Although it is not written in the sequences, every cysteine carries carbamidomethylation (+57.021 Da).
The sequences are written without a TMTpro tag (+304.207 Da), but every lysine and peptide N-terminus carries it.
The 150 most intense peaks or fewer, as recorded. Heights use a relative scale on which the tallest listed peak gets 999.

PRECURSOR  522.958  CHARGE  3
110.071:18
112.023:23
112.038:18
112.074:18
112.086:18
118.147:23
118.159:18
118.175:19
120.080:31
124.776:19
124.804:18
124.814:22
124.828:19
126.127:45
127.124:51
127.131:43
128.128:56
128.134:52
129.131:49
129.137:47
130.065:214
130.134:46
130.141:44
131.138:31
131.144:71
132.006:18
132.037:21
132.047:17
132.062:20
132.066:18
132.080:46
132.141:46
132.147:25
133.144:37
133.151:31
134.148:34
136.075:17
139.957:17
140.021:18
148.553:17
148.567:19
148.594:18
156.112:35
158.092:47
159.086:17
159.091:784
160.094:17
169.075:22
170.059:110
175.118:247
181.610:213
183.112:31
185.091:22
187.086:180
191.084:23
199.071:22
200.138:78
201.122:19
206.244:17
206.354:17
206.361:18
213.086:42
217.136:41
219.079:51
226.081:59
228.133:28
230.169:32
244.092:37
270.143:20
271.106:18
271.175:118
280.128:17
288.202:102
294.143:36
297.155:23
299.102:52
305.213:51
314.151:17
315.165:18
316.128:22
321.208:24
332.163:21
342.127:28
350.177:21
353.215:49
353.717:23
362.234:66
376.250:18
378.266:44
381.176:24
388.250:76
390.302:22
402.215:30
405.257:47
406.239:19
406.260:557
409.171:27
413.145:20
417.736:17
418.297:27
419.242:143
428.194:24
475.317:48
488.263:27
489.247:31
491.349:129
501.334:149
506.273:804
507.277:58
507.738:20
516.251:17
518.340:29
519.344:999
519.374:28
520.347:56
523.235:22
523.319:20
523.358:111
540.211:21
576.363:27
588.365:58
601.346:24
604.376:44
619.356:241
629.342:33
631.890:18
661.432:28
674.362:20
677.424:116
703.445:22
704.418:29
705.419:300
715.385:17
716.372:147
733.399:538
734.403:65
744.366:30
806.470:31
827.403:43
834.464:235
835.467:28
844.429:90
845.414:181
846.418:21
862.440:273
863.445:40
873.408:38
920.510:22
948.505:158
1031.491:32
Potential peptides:
1. TLWENLSMIR [0.99]
Modified residues: only the fixed ones | Molecular formula: C64[13C]7H116N16[15N]2O19S | Monoisotopic mass: 1565.8560 Da | Backbone bonds with an ion: 9 of 9 | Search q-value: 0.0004 | Species: Homo sapiens | Precursor neutral mass: 1565.852 Da | Order taken from the database: none
What each peak is: immonium R-NH3 112.09 | tag reporter 126.13 | tag reporter 127.12 | tag reporter 127.13 | tag reporter 128.13 | tag reporter 128.13 | tag reporter 129.13 | tag reporter 129.14 | tag reporter 130.13 | tag reporter 130.14 | tag reporter 131.14 | tag reporter 131.14 | tag reporter 132.14 | tag reporter 132.15 | tag reporter 133.14 | tag reporter 133.15 | tag reporter 134.15 | y1-NH3+ 158.09 | immonium W 159.09 | immonium W iso1 160.09 | y1+ 175.12 | LS-H2O internal 183.11 | SM-CO internal 191.08 | NL-CO internal 200.14 | LS internal 201.12 | SM internal 219.08 | EN-H2O internal 226.08 | NL internal 228.13 | EN internal 244.09 | y2-NH3+ 271.18 | y2+ 288.20 | NLS-H2O internal 297.16 | tag ion 305.21 | LSM-H2O internal 314.15 | NLS internal 315.17 | WE internal 316.13 | LSM internal 332.16 | y8+++ 350.18 | a1+ 378.27 | y3-NH3+ 402.22 | b1+ 406.26 | y3+ 419.24 | y4-H2O+ 488.26 | y4-NH3+ 489.25 | a2+ 491.35 | b2-H2O+ 501.33 | y4+ 506.27 | y4+ iso1 507.28 | y8-NH3++ 516.25 | b2+ 519.34 | b2+ iso1 520.35 | y5-H2O+ 601.35 | y5+ 619.36 | a3+ 677.42 | b3+ 705.42 | y6-H2O+ 715.39 | y6-NH3+ 716.37 | y6+ 733.40 | y6+ iso1 734.40 | a4+ 806.47 | b4+ 834.46 | b4+ iso1 835.47 | y7-H2O+ 844.43 | y7-NH3+ 845.41 | y7-NH3+ iso1 846.42 | y7+ 862.44 | y7+ iso1 863.45 | a5+ 920.51 | b5+ 948.51 | y8-NH3+ 1031.49

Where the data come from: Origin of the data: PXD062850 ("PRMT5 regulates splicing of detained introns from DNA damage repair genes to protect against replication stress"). The sample analysed here came from Homo sapiens. Urea lysis, reduction and alkylation, chloroform-methanol precipitation, LysC/trypsin digestion, TMT labelling, basic pH reversed-phase fractionation (96 concatenated to 24, 12 analysed), LC-MS/MS on Orbitrap Eclipse. Recorded for this sample: material: Merkel cell carcinoma cells. The digesting enzyme was trypsin. MS2 spectra: HCD, acquired on Orbitrap Eclipse.